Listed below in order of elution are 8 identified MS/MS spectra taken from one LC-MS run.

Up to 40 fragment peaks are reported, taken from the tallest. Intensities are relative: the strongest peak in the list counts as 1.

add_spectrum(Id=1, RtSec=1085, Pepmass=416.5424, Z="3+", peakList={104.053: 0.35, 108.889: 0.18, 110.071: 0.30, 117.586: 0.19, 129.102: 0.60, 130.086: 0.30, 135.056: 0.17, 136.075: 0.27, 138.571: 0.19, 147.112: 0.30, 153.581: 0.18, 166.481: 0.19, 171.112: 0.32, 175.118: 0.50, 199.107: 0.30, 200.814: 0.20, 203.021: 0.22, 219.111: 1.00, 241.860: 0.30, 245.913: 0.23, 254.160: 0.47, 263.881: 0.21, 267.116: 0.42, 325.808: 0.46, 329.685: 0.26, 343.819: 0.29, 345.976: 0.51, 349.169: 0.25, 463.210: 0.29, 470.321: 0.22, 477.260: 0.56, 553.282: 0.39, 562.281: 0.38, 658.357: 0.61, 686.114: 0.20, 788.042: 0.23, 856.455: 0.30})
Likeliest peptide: YMPPTPNSGKR
Confidence in the match: very likely
PTMs: none
Elemental formula: C54H86N16O16S
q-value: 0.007
Source protein: Lipoprotein (NITMOv2_2289, A0A0K2GCM1)
Protein's organism: Nitrospira moscoviensis
Identified fragments:
immonium M 104.053
immonium Y 136.075
y_1+ 175.118
a_2+ 267.116
y_6++ 329.685
y_9++ 477.260
y_6+ 658.357
y_8+ 856.455

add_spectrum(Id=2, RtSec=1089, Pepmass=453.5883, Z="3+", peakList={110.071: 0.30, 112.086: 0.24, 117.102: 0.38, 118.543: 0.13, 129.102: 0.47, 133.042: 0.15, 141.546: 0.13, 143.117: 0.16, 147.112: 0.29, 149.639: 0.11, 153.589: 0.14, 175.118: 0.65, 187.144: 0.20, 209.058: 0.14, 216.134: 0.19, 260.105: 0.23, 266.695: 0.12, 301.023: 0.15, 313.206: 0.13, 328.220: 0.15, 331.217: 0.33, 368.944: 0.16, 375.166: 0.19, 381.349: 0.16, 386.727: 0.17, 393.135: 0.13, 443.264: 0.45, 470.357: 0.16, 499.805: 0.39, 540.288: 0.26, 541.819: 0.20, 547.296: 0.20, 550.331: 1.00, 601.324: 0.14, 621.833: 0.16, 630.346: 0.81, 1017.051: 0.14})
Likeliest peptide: VC[+57.0215]TLLSKPERR
Confidence in the match: near certain
PTMs: carbamidomethylation on C2
Elemental formula: C57H103N19O17S
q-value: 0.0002
Source protein: Hypoxanthine phosphoribosyltransferase (hpt, A0A0K2GBF0)
Protein's organism: Nitrospira moscoviensis
Identified fragments:
immonium R-NH3 112.086
immonium C(cam) 133.042
y_1+ 175.118
int. SK 216.134
b_2+ 260.105
y_2-H2O+ 313.206
int. TLL 328.220
y_2+ 331.217
int. C[+57.0215]TL 375.166
y_6++ 386.727
y_7++ 443.264
y_8++ 499.805
y_4-NH3+ 540.288
y_9-NH3++ 541.819
y_9++ 550.331
y_10-NH3++ 621.833
y_10++ 630.346

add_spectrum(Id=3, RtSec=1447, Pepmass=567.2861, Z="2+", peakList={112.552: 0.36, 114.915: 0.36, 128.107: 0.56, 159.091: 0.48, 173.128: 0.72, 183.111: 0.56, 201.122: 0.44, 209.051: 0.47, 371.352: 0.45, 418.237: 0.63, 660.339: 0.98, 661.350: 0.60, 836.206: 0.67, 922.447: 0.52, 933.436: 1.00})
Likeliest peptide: VTSWNQAATR
Confidence in the match: very likely
PTMs: none
Elemental formula: C48H76N16O16
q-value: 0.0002
Source protein: histidine kinase (NITMOv2_0513, A0A0K2G7X2)
Protein's organism: Nitrospira moscoviensis
Identified fragments:
immonium W 159.091
a_2+ 173.128
b_2-H2O+ 183.111
b_2+ 201.122
y_4+ 418.237
y_6+ 660.339
y_8+ 933.436

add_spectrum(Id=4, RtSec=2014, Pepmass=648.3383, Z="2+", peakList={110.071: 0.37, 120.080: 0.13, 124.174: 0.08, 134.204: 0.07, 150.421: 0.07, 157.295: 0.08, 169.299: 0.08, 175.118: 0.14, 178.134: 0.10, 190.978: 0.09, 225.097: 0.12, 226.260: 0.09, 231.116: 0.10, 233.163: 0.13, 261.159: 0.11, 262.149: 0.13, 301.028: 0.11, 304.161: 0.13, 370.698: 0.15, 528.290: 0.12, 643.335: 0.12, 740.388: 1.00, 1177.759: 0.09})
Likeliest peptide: LFASHPPIEER
Confidence in the match: near certain
PTMs: none
Elemental formula: C59H90N16O17
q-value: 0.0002
Source protein: Protease HtpX (htpX, A0A0K2G9D3)
Protein's organism: Nitrospira moscoviensis
Identified fragments:
immonium H 110.071
immonium F 120.080
y_1+ 175.118
int. SH 225.097
a_2+ 233.163
b_2+ 261.159
y_2+ 304.161
y_6++ 370.698
y_5+ 643.335
y_6+ 740.388

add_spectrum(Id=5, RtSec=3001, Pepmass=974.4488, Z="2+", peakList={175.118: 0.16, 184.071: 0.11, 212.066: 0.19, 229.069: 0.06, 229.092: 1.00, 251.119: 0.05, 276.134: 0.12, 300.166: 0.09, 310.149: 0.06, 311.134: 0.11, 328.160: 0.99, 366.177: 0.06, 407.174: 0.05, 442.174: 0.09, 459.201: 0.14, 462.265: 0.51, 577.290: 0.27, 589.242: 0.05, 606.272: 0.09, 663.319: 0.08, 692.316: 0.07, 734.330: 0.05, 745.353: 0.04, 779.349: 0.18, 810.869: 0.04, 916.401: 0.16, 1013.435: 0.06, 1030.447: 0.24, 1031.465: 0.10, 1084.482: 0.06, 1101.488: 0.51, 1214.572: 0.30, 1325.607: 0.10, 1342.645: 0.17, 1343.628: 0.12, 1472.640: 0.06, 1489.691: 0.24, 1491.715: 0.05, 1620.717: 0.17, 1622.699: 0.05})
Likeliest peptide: NNVMFQIANHSDDSTVR
Confidence in the match: near certain
PTMs: none
Elemental formula: C80H126N26O29S
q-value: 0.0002
Source protein: Lipoprotein (NITMOv2_4015, A0A0K2GHT1)
Protein's organism: Nitrospira moscoviensis
Identified fragments:
y_1+ 175.118
b_2-NH3+ 212.066
b_2+ 229.092
int. FQ 276.134
a_3+ 300.166
b_3-H2O+ 310.149
b_3-NH3+ 311.134
b_3+ 328.160
int. MFQ 407.174
b_4-NH3+ 442.174
b_4+ 459.201
y_4+ 462.265
y_5+ 577.290
b_5-NH3+ 589.242
b_5+ 606.272
y_6+ 692.316
b_6+ 734.330
y_13++ 745.353
y_7+ 779.349
y_14++ 810.869
y_8+ 916.401
y_9-NH3+ 1013.435
y_9+ 1030.447
y_10+ 1101.488
y_11+ 1214.572
y_12-NH3+ 1325.607
y_12+ 1342.645
y_13+ 1489.691
y_14+ 1620.717

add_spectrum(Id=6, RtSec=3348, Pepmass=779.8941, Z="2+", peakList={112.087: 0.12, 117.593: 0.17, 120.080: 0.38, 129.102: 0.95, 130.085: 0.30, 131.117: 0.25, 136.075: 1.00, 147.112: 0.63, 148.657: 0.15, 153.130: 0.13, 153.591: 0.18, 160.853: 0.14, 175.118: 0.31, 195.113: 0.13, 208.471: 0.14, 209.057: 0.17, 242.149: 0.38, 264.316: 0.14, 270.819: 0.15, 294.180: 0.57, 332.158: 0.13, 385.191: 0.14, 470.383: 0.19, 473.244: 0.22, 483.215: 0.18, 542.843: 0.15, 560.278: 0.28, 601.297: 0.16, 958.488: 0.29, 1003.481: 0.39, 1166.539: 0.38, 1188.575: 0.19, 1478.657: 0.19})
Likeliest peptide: KGNATEPFSAYVFK
Confidence in the match: very likely
PTMs: none
Elemental formula: C73H107N17O21
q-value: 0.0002
Source protein: Elongation factor G (fusA, A0A0K2GC98)
Protein's organism: Nitrospira moscoviensis
Identified fragments:
immonium F 120.080
y_1-H2O+ 129.102
y_1-NH3+ 130.085
immonium Y 136.075
y_1+ 147.112
y_2+ 294.180
int. PFS 332.158
b_6+ 601.297
y_8+ 958.488
b_10+ 1003.481
b_11+ 1166.539
y_10+ 1188.575

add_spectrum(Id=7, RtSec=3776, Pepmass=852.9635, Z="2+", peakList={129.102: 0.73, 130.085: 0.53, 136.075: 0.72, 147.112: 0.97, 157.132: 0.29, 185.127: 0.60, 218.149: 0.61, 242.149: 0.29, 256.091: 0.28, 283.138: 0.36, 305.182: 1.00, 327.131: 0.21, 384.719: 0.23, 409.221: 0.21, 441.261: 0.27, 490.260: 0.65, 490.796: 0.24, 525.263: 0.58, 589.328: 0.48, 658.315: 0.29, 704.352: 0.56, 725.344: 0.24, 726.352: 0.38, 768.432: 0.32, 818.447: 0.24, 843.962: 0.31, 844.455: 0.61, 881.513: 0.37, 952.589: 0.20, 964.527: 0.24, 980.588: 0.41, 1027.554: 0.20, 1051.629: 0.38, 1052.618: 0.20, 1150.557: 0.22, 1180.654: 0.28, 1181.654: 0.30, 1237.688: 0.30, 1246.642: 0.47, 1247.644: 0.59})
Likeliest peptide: QREILQLVAEGYSAK
Confidence in the match: near certain
PTMs: none
Elemental formula: C75H125N21O24
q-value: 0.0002
Source protein: Response regulator, LuxR family (NITMOv2_4038, A0A0K2GIJ7)
Protein's organism: Nitrospira moscoviensis
Identified fragments:
y_1-H2O+ 129.102
y_1-NH3+ 130.085
immonium Y 136.075
y_1+ 147.112
y_2+ 218.149
y_3+ 305.182
b_7++ 441.261
b_8++ 490.796
y_5+ 525.263
y_7+ 725.344
b_6+ 768.432
p-H2O++ 843.962
p-NH3++ 844.455
b_7+ 881.513
a_8+ 952.589
b_8+ 980.588
b_9+ 1051.629
b_10+ 1180.654
b_10+ isotope 1181.654
b_11+ 1237.688
Probable co-eluting peptide: LAGSEPANFLDVGGGATK (2+, m/z 852.43): b_2+ 185.127, b_3+ 242.149, y_6+ 490.260, y_7+ 589.328, y_8+ 704.352, y_13+ 1246.642

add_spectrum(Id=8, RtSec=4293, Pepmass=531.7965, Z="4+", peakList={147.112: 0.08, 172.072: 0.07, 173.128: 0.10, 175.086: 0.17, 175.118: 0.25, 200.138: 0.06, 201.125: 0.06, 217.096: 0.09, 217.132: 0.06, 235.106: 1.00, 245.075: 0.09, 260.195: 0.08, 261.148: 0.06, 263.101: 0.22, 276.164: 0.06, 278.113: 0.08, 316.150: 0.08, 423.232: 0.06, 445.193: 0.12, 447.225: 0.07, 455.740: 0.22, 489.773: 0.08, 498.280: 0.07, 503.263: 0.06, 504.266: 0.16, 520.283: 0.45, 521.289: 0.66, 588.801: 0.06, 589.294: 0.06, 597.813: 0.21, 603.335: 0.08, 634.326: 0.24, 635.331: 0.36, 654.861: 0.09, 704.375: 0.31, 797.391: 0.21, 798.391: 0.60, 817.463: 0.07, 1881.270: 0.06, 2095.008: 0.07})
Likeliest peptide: KRGPELDNIGNLLTVDEIK
Confidence in the match: very likely
PTMs: none
Elemental formula: C92H158N26O31
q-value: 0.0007
Source protein: Putative Monoheme cytochrome c (NITMOv2_0733, A0A0K2G8I5)
Protein's organism: Nitrospira moscoviensis
Identified fragments:
y_1+ 147.112
y_2+ 260.195
int. TVD 316.150
int. TVDE 445.193
b_8-NH3++ 447.225
b_8++ 455.740
y_4+ 504.266
b_11-H2O++ 588.801
b_11-NH3++ 589.294
b_11++ 597.813
y_5+ 603.335
y_6+ 704.375
y_7+ 817.463
Probable co-eluting peptide: DFYNPFTR (2+, m/z 530.25): y_1+ 175.118, b_2+ 263.101, y_2+ 276.164, y_3+ 423.232, y_4+ 520.283, y_5+ 634.326, y_6+ 797.391

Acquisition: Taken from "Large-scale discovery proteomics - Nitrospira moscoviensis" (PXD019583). Organism of origin: Nitrospira moscoviensis. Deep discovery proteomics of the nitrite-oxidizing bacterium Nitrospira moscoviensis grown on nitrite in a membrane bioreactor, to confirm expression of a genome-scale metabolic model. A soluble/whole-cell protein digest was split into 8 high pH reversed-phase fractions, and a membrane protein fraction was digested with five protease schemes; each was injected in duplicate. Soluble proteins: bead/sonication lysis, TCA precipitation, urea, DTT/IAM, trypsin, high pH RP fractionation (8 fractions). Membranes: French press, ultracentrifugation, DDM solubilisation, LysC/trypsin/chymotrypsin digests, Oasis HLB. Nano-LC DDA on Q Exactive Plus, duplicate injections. Recorded for this sample: run type: fraction series; strain: M-1; genome: NZ_CP011801.1; material: cells; medium: NOB mineral salts medium with nitrite; setting: membrane bioreactor, steady state; extract: soluble protein fraction, high pH reversed-phase fractionated; fraction: high pH fraction 5. For digestion, trypsin was used.